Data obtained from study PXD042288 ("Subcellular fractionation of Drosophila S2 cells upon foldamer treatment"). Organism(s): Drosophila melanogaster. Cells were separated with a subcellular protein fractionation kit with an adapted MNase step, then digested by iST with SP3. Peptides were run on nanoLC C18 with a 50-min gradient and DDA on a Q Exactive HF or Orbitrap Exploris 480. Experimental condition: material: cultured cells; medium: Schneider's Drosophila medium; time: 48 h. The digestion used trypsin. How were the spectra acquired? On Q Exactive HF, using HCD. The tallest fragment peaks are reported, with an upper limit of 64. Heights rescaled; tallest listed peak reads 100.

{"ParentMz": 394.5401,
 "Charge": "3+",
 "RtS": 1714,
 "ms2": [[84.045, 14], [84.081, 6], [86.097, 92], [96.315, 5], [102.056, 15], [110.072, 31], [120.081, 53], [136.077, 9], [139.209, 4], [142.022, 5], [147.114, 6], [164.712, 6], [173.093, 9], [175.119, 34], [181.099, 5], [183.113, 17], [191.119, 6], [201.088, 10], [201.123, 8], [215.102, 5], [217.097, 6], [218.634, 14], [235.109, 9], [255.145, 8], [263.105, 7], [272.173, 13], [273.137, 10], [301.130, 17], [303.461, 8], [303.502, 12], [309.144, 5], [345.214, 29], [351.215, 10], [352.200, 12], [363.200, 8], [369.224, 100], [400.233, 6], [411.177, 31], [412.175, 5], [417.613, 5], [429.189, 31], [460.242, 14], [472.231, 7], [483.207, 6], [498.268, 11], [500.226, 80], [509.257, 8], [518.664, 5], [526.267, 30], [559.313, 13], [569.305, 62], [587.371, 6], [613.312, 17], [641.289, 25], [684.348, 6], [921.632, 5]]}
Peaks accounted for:
84.05: immonium E-H2O
86.10: immonium L/I
102.06: immonium E
110.07: immonium H
136.08: immonium Y
173.09: int(AE-CO)
175.12: y1
201.09: int(AE)
255.15: y2-NH3
272.17: y2
273.14: a2
301.13: b2
351.22: y3-H2O
352.20: y3-NH3
369.22: y3
411.18: b3-H2O
429.19: b3
472.23: a4
498.27: y4
500.23: b4
569.31: y5
613.31: b5
684.35: b6
Hits:
1. HYQAIAEPPR - 0.99
Modified residues: none
Chemical formula: C53H80N16O15
Calculated monoisotopic mass: 1180.5989 Da
Mass error: -0.4 ppm
Share of listed intensity explained: 64%
Bonds covered: 8 of 9
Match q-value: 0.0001
From protein: GH11341p (Rpn5, Q9V3Z4)
Position in protein: 245-254
Residues the ladder does not order: H1-Y2